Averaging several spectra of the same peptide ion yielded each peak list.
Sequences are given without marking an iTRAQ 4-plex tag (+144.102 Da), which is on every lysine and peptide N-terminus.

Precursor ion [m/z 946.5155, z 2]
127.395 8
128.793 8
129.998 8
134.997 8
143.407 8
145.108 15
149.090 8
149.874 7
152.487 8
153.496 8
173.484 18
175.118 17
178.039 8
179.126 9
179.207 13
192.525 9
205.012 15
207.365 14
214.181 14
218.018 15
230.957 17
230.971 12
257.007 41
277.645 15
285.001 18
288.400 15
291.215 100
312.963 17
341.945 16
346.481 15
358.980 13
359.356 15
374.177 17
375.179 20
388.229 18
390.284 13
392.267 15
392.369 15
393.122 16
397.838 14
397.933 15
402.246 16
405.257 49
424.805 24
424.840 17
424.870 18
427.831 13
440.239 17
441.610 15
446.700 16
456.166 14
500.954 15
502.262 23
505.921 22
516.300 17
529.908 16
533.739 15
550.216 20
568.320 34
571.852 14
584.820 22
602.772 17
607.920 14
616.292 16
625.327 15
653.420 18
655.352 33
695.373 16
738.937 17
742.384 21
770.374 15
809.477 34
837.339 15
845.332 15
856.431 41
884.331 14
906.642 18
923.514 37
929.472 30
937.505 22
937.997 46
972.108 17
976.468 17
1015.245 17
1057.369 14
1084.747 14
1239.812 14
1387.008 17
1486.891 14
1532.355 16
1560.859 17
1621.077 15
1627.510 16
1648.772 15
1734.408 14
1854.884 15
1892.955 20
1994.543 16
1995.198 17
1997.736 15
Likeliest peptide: KTYQNINSSYNK
Conf.: secure
Monoisotopic mass: 1891.0165 Da
Share of listed intensity explained: 26%
Cleavages seen: 8 of 11
Order taken from the database: K1-Q4
Assigned peaks: intact tag 145.108; y1 291.215; y2-NH3 388.229; y2 405.257; y3 568.320; a3 653.420; y4 655.352; y5 742.384; b4 809.477; y6 856.431; b5 923.514; precursor-H2O²⁺ 937.505; precursor-NH3²⁺ 937.997

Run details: The sample derives from Plasmodium falciparum. Fragmentation method: HCD.